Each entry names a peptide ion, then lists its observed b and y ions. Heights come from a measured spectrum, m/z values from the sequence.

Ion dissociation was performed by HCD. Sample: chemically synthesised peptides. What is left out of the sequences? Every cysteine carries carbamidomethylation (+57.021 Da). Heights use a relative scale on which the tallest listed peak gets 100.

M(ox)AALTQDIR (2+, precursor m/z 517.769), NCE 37
m/z=175.119 abundance=16 annotation=y1
m/z=219.080 abundance=45 annotation=b2
m/z=266.148 abundance=4 annotation=y4^2
m/z=288.203 abundance=100 annotation=y2
m/z=290.117 abundance=25 annotation=b3
m/z=316.672 abundance=1 annotation=y5^2
m/z=373.214 abundance=1 annotation=y6^2
m/z=403.230 abundance=5 annotation=y3
m/z=504.249 abundance=1 annotation=b5
m/z=531.289 abundance=9 annotation=y4
m/z=632.336 abundance=33 annotation=y5
m/z=745.420 abundance=31 annotation=y6
m/z=816.457 abundance=33 annotation=y7
m/z=887.495 abundance=11 annotation=y8

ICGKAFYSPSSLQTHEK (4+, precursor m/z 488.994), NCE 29
m/z=147.113 abundance=14 annotation=y1
m/z=207.111 abundance=2 annotation=y3^2
m/z=257.635 abundance=2 annotation=y4^2
m/z=274.122 abundance=17 annotation=b2
m/z=276.155 abundance=9 annotation=y2
m/z=321.664 abundance=2 annotation=y5^2
m/z=331.143 abundance=1 annotation=b3
m/z=339.176 abundance=3 annotation=b6^2
m/z=342.845 abundance=15 annotation=y9^3
m/z=371.856 abundance=3 annotation=y10^3
m/z=378.206 abundance=4 annotation=y6^2
m/z=413.214 abundance=15 annotation=y3
m/z=420.707 abundance=2 annotation=b7^2
m/z=421.722 abundance=7 annotation=y7^2
m/z=459.238 abundance=2 annotation=b4
m/z=464.223 abundance=8 annotation=b8^2
m/z=465.238 abundance=10 annotation=y8^2
m/z=512.750 abundance=3 annotation=b9^2
m/z=513.764 abundance=100 annotation=y9^2
m/z=514.262 abundance=77 annotation=y4
m/z=530.276 abundance=4 annotation=b5
m/z=556.266 abundance=4 annotation=b10^2
m/z=557.280 abundance=28 annotation=y10^2
m/z=560.618 abundance=15 annotation=y15^3
m/z=599.782 abundance=6 annotation=b11^2
m/z=613.961 abundance=39 annotation=y16^3
m/z=638.812 abundance=7 annotation=y11^2
m/z=642.321 abundance=40 annotation=y5
m/z=677.344 abundance=11 annotation=b6
m/z=712.346 abundance=4 annotation=y12^2
m/z=747.865 abundance=6 annotation=y13^2
m/z=755.405 abundance=14 annotation=y6
m/z=840.407 abundance=7 annotation=b7
m/z=840.423 abundance=7 annotation=y15^2
m/z=842.437 abundance=22 annotation=y7
m/z=927.439 abundance=10 annotation=b8
m/z=929.469 abundance=26 annotation=y8
m/z=1026.521 abundance=17 annotation=y9
m/z=1113.553 abundance=2 annotation=y10
m/z=1198.556 abundance=2 annotation=b11

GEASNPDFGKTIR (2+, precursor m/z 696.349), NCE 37
m/z=175.119 abundance=17 annotation=y1
m/z=187.071 abundance=58 annotation=b2
m/z=258.108 abundance=19 annotation=b3
m/z=288.203 abundance=4 annotation=y2
m/z=345.140 abundance=5 annotation=b4
m/z=361.221 abundance=4 annotation=y6^2
m/z=389.251 abundance=12 annotation=y3
m/z=418.735 abundance=4 annotation=y7^2
m/z=459.183 abundance=1 annotation=b5
m/z=467.261 abundance=33 annotation=y8^2
m/z=517.346 abundance=4 annotation=y4
m/z=524.283 abundance=3 annotation=y9^2
m/z=567.799 abundance=1 annotation=y10^2
m/z=574.367 abundance=20 annotation=y5
m/z=603.317 abundance=1 annotation=y11^2
m/z=721.436 abundance=71 annotation=y6
m/z=836.462 abundance=19 annotation=y7
m/z=933.515 abundance=100 annotation=y8
m/z=1047.558 abundance=14 annotation=y9
m/z=1134.590 abundance=11 annotation=y10
m/z=1205.627 abundance=5 annotation=y11

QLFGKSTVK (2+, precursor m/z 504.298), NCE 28
m/z=147.113 abundance=33 annotation=y1
m/z=242.150 abundance=20 annotation=b2
m/z=246.181 abundance=8 annotation=y2
m/z=310.192 abundance=4 annotation=y6^2
m/z=347.229 abundance=4 annotation=y3
m/z=383.727 abundance=27 annotation=y7^2
m/z=389.218 abundance=5 annotation=b3
m/z=431.245 abundance=2 annotation=b8^2
m/z=434.261 abundance=18 annotation=y4
m/z=440.269 abundance=6 annotation=y8^2
m/z=446.240 abundance=1 annotation=b4
m/z=562.356 abundance=6 annotation=y5
m/z=574.335 abundance=2 annotation=b5
m/z=619.377 abundance=44 annotation=y6
m/z=661.367 abundance=1 annotation=b6
m/z=762.414 abundance=2 annotation=b7
m/z=766.446 abundance=100 annotation=y7
m/z=861.483 abundance=6 annotation=b8
m/z=879.530 abundance=9 annotation=y8

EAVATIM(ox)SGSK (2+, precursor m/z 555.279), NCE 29
m/z=147.113 abundance=9 annotation=y1
m/z=201.087 abundance=50 annotation=b2
m/z=234.145 abundance=2 annotation=y2
m/z=291.166 abundance=4 annotation=y3
m/z=300.155 abundance=17 annotation=b3
m/z=319.663 abundance=2 annotation=y6^2
m/z=370.186 abundance=5 annotation=y7^2
m/z=371.193 abundance=3 annotation=b4
m/z=378.198 abundance=14 annotation=y4
m/z=405.705 abundance=6 annotation=y8^2
m/z=455.239 abundance=5 annotation=y9^2
m/z=472.240 abundance=1 annotation=b5
m/z=525.234 abundance=25 annotation=y5
m/z=638.318 abundance=40 annotation=y6
m/z=739.365 abundance=81 annotation=y7
m/z=810.403 abundance=100 annotation=y8
m/z=909.471 abundance=26 annotation=y9
m/z=980.508 abundance=2 annotation=y10